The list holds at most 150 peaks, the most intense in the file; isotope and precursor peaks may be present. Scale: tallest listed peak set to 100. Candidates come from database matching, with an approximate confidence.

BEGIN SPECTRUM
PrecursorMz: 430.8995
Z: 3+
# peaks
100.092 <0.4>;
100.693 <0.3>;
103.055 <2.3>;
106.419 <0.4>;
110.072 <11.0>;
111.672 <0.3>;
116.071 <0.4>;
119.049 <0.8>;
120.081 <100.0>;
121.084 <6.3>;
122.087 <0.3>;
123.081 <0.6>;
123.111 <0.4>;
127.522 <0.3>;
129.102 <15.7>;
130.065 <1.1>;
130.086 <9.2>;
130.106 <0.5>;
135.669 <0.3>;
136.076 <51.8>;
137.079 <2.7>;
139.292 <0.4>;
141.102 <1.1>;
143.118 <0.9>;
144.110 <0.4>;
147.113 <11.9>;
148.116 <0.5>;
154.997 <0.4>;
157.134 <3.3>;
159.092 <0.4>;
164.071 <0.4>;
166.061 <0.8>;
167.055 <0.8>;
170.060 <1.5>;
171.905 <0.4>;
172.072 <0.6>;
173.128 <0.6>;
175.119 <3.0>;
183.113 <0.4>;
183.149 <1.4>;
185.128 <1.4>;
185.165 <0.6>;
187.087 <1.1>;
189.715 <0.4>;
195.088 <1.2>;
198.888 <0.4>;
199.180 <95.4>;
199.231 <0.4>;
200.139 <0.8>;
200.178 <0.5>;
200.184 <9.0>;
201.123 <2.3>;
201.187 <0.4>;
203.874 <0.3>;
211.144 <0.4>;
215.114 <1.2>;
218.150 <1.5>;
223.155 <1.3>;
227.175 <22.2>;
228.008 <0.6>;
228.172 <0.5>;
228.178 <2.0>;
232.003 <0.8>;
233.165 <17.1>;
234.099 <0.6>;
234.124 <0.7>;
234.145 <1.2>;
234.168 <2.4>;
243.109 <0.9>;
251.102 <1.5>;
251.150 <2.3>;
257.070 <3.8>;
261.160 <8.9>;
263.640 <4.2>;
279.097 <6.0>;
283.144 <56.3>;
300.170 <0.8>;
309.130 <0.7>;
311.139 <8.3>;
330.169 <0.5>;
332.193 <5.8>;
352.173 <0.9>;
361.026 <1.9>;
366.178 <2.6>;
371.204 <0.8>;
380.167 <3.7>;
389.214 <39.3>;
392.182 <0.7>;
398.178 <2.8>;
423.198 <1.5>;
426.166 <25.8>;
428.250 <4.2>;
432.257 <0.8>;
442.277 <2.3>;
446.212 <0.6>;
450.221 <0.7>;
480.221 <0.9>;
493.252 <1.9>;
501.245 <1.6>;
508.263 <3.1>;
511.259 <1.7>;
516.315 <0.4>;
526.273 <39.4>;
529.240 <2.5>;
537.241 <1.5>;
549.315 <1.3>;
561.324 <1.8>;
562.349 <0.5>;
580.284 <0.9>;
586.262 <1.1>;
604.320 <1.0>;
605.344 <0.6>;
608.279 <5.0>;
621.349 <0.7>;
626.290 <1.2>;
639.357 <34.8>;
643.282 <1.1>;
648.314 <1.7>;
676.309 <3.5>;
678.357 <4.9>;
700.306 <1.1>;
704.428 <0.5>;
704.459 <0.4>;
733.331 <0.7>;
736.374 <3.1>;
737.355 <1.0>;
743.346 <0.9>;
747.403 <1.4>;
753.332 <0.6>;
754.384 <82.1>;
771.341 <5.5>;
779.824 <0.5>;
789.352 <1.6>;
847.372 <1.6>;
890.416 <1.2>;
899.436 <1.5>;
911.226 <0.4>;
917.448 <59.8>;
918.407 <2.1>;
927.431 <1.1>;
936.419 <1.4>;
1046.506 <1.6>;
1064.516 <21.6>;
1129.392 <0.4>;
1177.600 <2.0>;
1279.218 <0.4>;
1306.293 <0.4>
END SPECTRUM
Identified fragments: Imm-H = 110.07; Imm-F = 120.08; Imm-F 13C = 121.08; Imm-F 13C2 = 122.09; y1-H2O = 129.10; y1-NH3 = 130.09; y1-H2O 13C = 130.11; Imm-Y = 136.08; Imm-Y 13C = 137.08; y1 = 147.11; y1 13C = 148.12; int GGG = 172.07; int HG = 195.09; a2 = 199.18; y2-H2O = 200.14; y2-NH3 = 201.12; y2 = 218.15; int LH-CO = 223.16; b2 = 227.18; b2 13C = 228.18; int LF-CO = 233.17; int GGGA = 243.11; int YD-CO = 251.10; int LH = 251.15; int LF = 261.16; y6 2+ = 263.64; int YD = 279.10; int FY-CO = 283.14; int HGGG = 309.13; int FY = 311.14; y4 = 332.19; int DLH = 366.18; y5 = 389.21; int YDL = 392.18; int DLHG = 423.20; int FYD = 426.17; y9-H2O 2+ = 450.22; y6 = 526.27; int YDLH = 529.24; y7 = 639.36; y8-H2O = 736.37; y8-NH3 = 737.36; b6-H2O = 747.40; y8 = 754.38; y9-H2O = 899.44; y9 = 917.45; y10-H2O = 1046.51; y10 = 1064.52; y11 = 1177.60
Putative IDs:
* LLFYDLHGGGAK: confident
Modified residues: none; Formula: C61H91N15O16; Theoretical neutral mass: 1289.6768 Da; Precursor mass error: -0.1 ppm; Bonds covered: 10 of 11; Stretches of unproven order: none

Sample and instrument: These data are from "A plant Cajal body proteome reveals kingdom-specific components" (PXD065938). organism=Nicotiana benthamiana. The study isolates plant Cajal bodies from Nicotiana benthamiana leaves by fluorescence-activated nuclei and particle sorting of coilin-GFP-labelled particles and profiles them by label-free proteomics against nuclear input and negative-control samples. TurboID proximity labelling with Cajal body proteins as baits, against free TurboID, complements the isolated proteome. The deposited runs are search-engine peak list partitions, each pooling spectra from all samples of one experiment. Sample details: material: leaf; extract: streptavidin-enriched biotinylated proteins; treatment: biotin labelling; method: Q Exactive HF, top7; pooled peak list. Cleaved with trypsin. Note that fragments of known charge are reported as if singly charged.